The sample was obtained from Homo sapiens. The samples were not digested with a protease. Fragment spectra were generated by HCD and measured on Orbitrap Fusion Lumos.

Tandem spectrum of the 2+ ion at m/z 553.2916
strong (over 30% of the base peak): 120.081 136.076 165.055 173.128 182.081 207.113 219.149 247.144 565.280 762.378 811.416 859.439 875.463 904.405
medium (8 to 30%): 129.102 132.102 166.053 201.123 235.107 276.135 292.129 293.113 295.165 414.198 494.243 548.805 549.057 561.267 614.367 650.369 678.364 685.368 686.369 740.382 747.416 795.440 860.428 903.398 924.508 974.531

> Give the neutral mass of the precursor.
Neutral mass = 2 × (m/z − 1.00728) = 1104.569 Da.

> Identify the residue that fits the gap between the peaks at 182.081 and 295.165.
The step is 113.084; leucine or isoleucine (L/I) has residue mass 113.084 and matches it.

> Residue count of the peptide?
Peptide length = 9 residues.

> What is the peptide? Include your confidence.
FVAKFM[Oxidation]ALY (confidence 0.99)

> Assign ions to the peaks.
immonium F = 120.08 | immonium Y = 136.08 | y1 = 182.08 | a2 = 219.15 | b2 = 247.14 | y2 = 295.17 | int(AKFM[Oxidation]) = 494.24 | b6 = 740.38 | b7-64 = 747.42 | y7-64 = 795.44 | b7 = 811.42 | y7 = 859.44 | b8 = 924.51

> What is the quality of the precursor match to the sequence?
By calculation the m/z is 553.2912, which means an error of +0.8 ppm.

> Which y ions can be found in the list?
y1, y2 and y7.

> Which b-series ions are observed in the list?
b2, b6, b7 and b8.

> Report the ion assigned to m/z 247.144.
Peak m/z 247.144 -> b2: the first 2 residues (FV), charge 1+.